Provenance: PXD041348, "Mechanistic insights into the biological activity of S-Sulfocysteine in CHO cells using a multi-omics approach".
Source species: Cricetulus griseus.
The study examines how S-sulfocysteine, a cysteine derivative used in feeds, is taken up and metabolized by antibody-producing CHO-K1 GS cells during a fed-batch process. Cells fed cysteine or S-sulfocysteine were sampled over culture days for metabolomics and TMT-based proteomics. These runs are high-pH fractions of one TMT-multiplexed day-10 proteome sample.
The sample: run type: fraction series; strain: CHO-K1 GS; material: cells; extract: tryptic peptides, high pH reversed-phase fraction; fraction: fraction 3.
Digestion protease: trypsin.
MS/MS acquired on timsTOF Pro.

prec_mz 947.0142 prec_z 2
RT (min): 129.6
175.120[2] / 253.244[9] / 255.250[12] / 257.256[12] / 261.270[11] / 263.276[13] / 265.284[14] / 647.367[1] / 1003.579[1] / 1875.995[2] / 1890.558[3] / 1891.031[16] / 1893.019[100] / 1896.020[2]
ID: (+304.21)-LNDIAATPTAAMPFR 60%; another sequence or form 40%
Interpreted peaks: {"y1": 175.120, "b3": 647.367, "b7": 1003.579, "p": 1893.019}